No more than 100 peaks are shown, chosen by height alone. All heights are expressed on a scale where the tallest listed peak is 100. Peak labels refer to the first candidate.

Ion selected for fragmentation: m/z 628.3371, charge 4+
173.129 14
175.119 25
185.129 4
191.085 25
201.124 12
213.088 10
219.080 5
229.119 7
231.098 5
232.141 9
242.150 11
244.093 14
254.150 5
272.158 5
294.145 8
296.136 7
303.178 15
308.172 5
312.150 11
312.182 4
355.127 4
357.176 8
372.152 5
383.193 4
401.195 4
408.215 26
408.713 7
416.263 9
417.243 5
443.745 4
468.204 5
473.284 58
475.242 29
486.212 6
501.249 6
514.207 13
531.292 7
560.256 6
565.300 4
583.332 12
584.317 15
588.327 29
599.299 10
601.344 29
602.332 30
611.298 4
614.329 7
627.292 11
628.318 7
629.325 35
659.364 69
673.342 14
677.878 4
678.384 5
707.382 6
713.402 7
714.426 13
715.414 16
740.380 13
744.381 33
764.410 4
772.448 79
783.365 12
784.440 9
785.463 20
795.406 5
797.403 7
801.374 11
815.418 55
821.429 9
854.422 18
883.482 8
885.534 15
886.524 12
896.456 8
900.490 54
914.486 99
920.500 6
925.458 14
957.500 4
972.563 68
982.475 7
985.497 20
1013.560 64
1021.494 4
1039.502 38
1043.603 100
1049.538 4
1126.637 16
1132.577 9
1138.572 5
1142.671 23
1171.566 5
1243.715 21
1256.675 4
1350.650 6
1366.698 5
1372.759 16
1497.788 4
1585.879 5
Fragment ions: 175.119 = y1; 312.182 = y2; 475.242 = y3; 588.327 = y4; 659.364 = y5; 772.448 = y6; 885.534 = y7; 972.563 = y8; 1043.603 = y9; 1142.671 = y10; 1243.715 = y11; 1372.759 = y12; 1585.879 = y15; 219.080 = b2; 514.207 = b5; 740.380 = b7; 797.403 = b8; 854.422 = b9; 925.458 = b10; 982.475 = b11; 1039.502 = b12; 1138.572 = b13; 677.878 = y12-18(2+); 784.440 = y15-18(2+); 1021.494 = b12-18; 1350.650 = b15-18; 191.085 = a2; 486.212 = a5; 173.129 = int TV-28; 185.129 = int LA; 201.124 = int TV; 213.088 = int ET-18; 229.119 = int VE; 231.098 = int ET; 296.136 = int TGH; 308.172 = int GHL; 678.384 = y12-18(2+)+i
Hits:
1. SMTGHLLGGAGGVETVASILALYHR (confidence 99%)
PTMs: none; Calculated mass: 2509.3111 Da; Explained intensity: 44%; Bonds covered: 20 of 24; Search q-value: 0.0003; Protein match: 3-oxoacyl-[acyl-carrier-protein] synthase 2 (fabF5, A0ABY3Z8A9); Protein positions: 343-367; Organism: Streptomyces rimosus; Observed mass: 2509.319 Da

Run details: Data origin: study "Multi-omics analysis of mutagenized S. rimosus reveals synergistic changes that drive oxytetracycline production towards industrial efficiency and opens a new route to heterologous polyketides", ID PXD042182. The sample was prepared from Streptomyces rimosus subsp. rimosus. Sample details: material: cells. The peptides come from proteins digested with trypsin. The data come from Q Exactive HF. Multiply charged fragments may be listed at their singly charged m/z, since the data were charge-deconvoluted.